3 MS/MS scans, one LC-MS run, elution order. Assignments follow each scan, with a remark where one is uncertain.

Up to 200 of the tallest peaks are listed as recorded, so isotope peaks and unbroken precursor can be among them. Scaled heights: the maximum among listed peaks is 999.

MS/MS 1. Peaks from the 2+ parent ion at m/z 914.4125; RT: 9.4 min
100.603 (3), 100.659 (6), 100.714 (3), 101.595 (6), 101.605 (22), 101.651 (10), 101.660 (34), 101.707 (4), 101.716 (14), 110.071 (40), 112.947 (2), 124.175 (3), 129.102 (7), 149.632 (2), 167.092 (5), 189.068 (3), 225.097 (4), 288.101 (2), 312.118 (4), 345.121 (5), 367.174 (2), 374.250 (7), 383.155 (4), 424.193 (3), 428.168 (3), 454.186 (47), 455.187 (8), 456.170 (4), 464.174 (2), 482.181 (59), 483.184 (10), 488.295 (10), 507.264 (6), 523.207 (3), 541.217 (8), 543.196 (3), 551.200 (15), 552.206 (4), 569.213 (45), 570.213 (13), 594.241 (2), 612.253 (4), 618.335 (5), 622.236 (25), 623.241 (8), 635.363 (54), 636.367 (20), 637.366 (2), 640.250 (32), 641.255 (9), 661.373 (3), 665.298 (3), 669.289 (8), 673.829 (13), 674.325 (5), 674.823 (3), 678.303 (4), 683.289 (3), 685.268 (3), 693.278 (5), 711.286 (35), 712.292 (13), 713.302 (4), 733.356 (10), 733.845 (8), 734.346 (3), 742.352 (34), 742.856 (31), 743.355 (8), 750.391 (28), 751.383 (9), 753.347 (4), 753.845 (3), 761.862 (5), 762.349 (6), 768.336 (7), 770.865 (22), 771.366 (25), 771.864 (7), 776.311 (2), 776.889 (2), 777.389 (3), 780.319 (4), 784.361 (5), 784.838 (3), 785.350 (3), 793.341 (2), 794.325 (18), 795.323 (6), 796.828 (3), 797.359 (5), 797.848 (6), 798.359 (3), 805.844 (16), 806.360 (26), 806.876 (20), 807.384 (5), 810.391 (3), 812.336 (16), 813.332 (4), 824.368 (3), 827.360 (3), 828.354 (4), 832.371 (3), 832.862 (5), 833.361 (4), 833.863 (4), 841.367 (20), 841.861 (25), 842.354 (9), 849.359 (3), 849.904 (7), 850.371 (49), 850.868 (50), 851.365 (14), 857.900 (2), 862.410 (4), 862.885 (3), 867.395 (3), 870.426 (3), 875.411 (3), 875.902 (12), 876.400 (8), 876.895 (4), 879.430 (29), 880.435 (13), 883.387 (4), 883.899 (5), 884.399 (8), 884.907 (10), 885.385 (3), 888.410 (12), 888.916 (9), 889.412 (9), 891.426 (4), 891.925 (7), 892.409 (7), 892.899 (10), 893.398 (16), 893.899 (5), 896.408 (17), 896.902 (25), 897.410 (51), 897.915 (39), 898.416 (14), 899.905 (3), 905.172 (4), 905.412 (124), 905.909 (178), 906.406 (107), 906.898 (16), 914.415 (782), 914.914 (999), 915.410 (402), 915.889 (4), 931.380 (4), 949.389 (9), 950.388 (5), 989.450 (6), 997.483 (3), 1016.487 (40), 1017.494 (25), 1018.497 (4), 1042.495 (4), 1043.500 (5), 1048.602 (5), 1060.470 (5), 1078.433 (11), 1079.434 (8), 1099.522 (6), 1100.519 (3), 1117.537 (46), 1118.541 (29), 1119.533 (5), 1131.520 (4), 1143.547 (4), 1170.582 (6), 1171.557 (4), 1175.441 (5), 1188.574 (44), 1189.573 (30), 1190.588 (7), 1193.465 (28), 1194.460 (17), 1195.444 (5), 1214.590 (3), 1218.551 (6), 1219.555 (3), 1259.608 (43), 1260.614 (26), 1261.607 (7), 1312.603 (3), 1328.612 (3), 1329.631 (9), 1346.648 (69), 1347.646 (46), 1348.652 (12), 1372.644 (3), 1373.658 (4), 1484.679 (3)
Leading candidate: (+26.02)-CSAGHSAATHEDFNRAK
Probability: 0.90
Other contenders: none
Precursor neutral mass: 1826.810 Da
Matched peaks:
* 110.071 = imm. H
* 129.102 = y1-H2O
* 189.068 = a2
* 225.097 = int(HS)
* 288.101 = b3
* 345.121 = b4
* 367.174 = int(HSAA)
* 374.250 = y3
* 454.186 = a5
* 455.187 = a5 13C
* 464.174 = b5-H2O
* 482.181 = b5
* 483.184 = int(THED)
* 488.295 = y4
* 541.217 = a6
* 551.200 = b6-H2O
* 552.206 = b6-H2O 13C
* 569.213 = b6
* 570.213 = b6 13C
* 612.253 = a7
* 618.335 = y5-NH3
* 622.236 = b7-H2O
* 623.241 = b7-H2O 13C
* 635.363 = y5
* 636.367 = y5 13C
* 637.366 = y5 13C2
* 640.250 = b7
* 641.255 = b7 13C
* 673.829 = y12^2
* 674.325 = y12^2 13C
* 674.823 = y12^2 13C2
* 683.289 = a8
* 693.278 = b8-H2O
* 711.286 = b8
* 712.292 = b8 13C
* 733.356 = y6-NH3
* 733.845 = y13-NH3^2
* 734.346 = y13-NH3^2 13C
* 742.352 = y13^2
* 742.856 = y13^2 13C
* 743.355 = y13^2 13C2
* 750.391 = y6
* 761.862 = y14-H2O^2
* 762.349 = y14-NH3^2
* 770.865 = y14^2
* 771.366 = y14^2 13C
* 771.864 = y14^2 13C2
* 794.325 = b9-H2O
* 795.323 = b9-H2O 13C
* 796.828 = b15-H2O^2
* 805.844 = b15^2
* 812.336 = b9
* 813.332 = b9 13C
* 841.367 = b16^2
* 841.861 = b16^2 13C
* 849.904 = y16^2
* 862.410 = y7-NH3
* 879.430 = y7
* 880.435 = y7 13C
* 905.412 = precursor-H2O^2
* 905.909 = precursor-NH3^2
* 906.406 = precursor-NH3^2 13C
* 914.415 = precursor^2
* 914.914 = precursor^2 13C
* 915.410 = precursor^2 13C2
* 931.380 = b10-H2O
* 949.389 = b10
* 950.388 = b10 13C
* 1016.487 = y8
* 1017.494 = y8 13C
* 1018.497 = y8 13C2
* 1078.433 = b11
* 1079.434 = b11 13C
* 1099.522 = y9-H2O
* 1100.519 = y9-H2O 13C
* 1117.537 = y9
* 1118.541 = y9 13C
* 1171.557 = y10-NH3
* 1175.441 = b12-H2O
* 1188.574 = y10
* 1189.573 = y10 13C
* 1193.465 = b12
* 1194.460 = b12 13C
* 1259.608 = y11
* 1260.614 = y11 13C
* 1261.607 = y11 13C2
* 1329.631 = y12-NH3
* 1346.648 = y12
* 1347.646 = y12 13C
* 1348.652 = y12 13C2

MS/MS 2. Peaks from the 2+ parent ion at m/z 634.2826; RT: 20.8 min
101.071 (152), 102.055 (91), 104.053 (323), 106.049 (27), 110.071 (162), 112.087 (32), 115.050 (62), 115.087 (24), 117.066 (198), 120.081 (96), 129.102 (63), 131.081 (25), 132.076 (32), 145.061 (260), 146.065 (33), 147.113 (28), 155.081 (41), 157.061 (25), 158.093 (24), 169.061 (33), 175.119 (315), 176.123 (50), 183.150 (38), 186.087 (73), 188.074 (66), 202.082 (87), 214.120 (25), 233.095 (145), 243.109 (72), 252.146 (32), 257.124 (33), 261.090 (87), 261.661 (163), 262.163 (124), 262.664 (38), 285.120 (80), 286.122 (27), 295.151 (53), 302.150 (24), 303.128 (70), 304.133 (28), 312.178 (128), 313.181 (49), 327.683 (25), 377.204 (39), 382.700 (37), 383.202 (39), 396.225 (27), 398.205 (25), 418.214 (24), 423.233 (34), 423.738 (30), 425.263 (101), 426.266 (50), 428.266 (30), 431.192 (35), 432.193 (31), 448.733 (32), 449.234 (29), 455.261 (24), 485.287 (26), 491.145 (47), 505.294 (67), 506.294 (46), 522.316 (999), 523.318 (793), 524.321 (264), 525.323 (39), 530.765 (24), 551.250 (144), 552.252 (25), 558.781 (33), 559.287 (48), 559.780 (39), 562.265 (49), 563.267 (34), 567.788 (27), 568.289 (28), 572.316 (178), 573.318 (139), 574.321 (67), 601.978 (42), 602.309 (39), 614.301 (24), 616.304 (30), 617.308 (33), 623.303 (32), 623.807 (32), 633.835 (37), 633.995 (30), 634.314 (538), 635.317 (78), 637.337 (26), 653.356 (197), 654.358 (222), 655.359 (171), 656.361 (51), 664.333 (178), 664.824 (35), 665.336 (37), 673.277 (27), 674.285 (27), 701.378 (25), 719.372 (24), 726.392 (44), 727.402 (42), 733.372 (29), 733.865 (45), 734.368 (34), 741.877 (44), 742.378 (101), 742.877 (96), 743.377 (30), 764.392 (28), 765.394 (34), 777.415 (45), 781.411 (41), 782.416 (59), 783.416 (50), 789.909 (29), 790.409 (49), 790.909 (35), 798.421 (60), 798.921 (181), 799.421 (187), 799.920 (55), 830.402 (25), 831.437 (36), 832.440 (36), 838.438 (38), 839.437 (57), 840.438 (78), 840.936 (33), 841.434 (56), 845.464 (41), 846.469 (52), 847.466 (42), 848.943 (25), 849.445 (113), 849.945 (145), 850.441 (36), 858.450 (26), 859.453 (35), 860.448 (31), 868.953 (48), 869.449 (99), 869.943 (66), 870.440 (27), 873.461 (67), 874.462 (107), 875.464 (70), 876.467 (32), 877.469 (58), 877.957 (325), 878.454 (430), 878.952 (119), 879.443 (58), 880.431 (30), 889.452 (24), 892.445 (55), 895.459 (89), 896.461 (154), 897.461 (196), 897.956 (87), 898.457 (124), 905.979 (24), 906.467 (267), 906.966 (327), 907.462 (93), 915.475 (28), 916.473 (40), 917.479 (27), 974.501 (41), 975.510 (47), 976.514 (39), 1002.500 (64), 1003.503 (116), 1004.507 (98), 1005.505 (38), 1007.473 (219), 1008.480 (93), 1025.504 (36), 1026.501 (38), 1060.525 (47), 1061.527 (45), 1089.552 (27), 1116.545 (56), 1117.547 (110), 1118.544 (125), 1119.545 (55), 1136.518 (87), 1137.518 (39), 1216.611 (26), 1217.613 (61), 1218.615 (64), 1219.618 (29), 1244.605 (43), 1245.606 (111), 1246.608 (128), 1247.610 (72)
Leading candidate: MEDDIIC(+71.04)TEK
Probability: 0.40
Other contenders: none
Precursor neutral mass: 1266.551 Da
Matched peaks:
* 102.055 = imm. E
* 104.053 = imm. M
* 129.102 = y1-H2O
* 147.113 = y1
* 233.095 = a2
* 261.090 = b2
* 377.204 = y3
* 491.145 = b4
* 551.250 = y4
* 552.252 = y4 13C
* 664.333 = y5
* 665.336 = y5 13C
* 777.415 = y6
* 892.445 = y7
* 1007.473 = y8
* 1008.480 = y8 13C
* 1136.518 = y9
* 1137.518 = y9 13C

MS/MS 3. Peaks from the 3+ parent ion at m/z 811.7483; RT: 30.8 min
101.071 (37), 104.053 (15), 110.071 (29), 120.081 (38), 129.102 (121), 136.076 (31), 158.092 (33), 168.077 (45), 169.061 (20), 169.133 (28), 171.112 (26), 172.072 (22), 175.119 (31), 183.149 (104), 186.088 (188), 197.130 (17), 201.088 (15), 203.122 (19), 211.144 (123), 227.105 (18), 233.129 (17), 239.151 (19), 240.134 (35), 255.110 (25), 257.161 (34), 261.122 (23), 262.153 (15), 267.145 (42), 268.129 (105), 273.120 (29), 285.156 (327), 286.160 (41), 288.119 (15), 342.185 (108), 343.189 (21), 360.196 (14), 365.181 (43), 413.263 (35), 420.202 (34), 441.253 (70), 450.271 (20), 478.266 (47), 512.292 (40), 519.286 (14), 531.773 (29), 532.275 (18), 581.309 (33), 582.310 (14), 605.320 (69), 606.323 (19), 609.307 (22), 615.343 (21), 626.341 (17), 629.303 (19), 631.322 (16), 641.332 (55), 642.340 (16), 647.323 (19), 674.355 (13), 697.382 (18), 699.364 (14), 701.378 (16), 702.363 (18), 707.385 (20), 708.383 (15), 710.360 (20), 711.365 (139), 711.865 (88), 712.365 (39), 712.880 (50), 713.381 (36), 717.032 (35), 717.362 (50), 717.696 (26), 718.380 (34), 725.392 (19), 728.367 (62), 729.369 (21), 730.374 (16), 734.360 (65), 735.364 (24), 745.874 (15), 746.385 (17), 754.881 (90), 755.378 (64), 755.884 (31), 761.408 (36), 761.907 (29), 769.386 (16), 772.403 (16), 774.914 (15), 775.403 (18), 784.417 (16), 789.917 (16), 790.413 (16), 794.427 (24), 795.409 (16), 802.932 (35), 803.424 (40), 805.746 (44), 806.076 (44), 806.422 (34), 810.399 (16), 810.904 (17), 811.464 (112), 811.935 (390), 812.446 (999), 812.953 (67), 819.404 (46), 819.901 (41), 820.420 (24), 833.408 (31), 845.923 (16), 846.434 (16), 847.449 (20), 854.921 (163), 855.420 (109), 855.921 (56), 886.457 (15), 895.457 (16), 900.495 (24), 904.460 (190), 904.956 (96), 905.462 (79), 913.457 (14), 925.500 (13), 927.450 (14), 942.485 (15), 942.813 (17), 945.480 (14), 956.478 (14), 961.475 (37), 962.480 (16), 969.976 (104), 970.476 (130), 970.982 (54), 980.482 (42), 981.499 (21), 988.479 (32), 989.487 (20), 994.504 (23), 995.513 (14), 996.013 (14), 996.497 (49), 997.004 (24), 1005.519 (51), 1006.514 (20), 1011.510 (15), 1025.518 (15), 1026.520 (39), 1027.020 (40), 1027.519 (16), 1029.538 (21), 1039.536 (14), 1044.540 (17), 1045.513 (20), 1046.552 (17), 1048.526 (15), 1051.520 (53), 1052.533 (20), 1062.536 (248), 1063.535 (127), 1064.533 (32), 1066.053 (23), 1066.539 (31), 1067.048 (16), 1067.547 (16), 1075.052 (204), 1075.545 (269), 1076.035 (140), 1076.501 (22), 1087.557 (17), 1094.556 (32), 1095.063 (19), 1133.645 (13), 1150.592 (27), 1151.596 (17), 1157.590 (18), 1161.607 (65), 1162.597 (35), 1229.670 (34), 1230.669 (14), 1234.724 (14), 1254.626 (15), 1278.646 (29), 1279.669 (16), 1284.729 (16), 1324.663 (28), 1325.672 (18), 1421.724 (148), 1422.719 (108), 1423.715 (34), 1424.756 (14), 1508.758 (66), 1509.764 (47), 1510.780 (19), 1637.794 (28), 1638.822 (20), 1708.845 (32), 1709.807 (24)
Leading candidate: QGVPLMVAESPYVGTGIEGKC(+71.04)AR
Probability: 0.90
Other contenders: none
Precursor neutral mass: 2432.223 Da
Matched peaks:
* 101.071 = a1
* 104.053 = imm. M
* 136.076 = imm. Y
* 158.092 = a2
* 168.077 = b2-H2O
* 169.061 = b2-NH3
* 169.133 = int(VP-CO)
* 171.112 = int(VA)
* 175.119 = y1
* 183.149 = int(PL-CO)
* 186.088 = b2
* 197.130 = int(VP)
* 201.088 = int(AE)
* 211.144 = int(PL)
* 233.129 = int(PY-CO)
* 257.161 = a3
* 261.122 = int(PY)
* 267.145 = b3-H2O
* 268.129 = b3-NH3
* 285.156 = b3
* 286.160 = b3 13C
* 288.119 = int(AES)
* 342.185 = int(PLM)
* 343.189 = int(PLM) 13C
* 365.181 = b4-NH3
* 420.202 = y3
* 441.253 = int(VPLM)
* 478.266 = b5-NH3
* 512.292 = int(PLMVA)
* 531.773 = y10^2
* 532.275 = y10^2 13C
* 581.309 = y11^2
* 605.320 = y5
* 606.323 = y5 13C
* 609.307 = b6-NH3
* 626.341 = b6
* 641.332 = int(PLMVAE)
* 642.340 = int(PLMVAE) 13C
* 702.363 = y13-H2O^2
* 707.385 = b7-H2O
* 708.383 = b7-H2O 13C
* 711.365 = y13^2
* 711.865 = y13^2 13C
* 712.365 = y13^2 13C2
* 717.032 = y20^3
* 717.362 = y20^3 13C
* 717.696 = y20^3 13C2
* 734.360 = y6
* 735.364 = y6 13C
* 745.874 = y14-H2O^2
* 754.881 = y14^2
* 755.378 = y14^2 13C
* 755.884 = y14^2 13C2
* 805.746 = precursor-H2O^3
* 806.076 = precursor-H2O^3 13C
* 819.404 = y15^2
* 819.901 = y15^2 13C
* 845.923 = y16-H2O^2
* 847.449 = y7
* 854.921 = y16^2
* 855.420 = y16^2 13C
* 855.921 = y16^2 13C2
* 886.457 = y8-H2O
* 895.457 = y17-H2O^2
* 904.460 = y8
* 905.462 = y8 13C
* 969.976 = y18^2
* 970.476 = y18^2 13C
* 970.982 = y18^2 13C2
* 988.479 = y9-NH3
* 989.487 = y9-NH3 13C
* 994.504 = b10-H2O
* 995.513 = b10-H2O 13C
* 1005.519 = y9
* 1006.514 = y9 13C
* 1026.520 = y19^2
* 1027.020 = y19^2 13C
* 1027.519 = y19^2 13C2
* 1045.513 = y10-NH3
* 1062.536 = y10
* 1063.535 = y10 13C
* 1064.533 = y10 13C2
* 1066.539 = y20-NH3^2
* 1067.048 = y20-NH3^2 13C
* 1067.547 = y20-NH3^2 13C2
* 1075.052 = y20^2
* 1075.545 = y20^2 13C
* 1094.556 = b21^2
* 1095.063 = b21^2 13C
* 1161.607 = y11
* 1254.626 = b12-H2O
* 1324.663 = y12
* 1325.672 = y12 13C
* 1421.724 = y13
* 1422.719 = y13 13C
* 1423.715 = y13 13C2
* 1508.758 = y14
* 1509.764 = y14 13C
* 1510.780 = y14 13C2
* 1637.794 = y15
* 1708.845 = y16

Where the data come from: Sample organism: Akkermansia muciniphila ATCC BAA-835. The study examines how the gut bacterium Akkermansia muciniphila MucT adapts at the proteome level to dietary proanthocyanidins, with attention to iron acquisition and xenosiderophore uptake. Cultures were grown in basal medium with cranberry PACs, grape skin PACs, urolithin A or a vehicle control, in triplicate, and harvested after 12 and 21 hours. Digestion: trypsin. Run on Orbitrap Exploris 480, fragmented with HCD.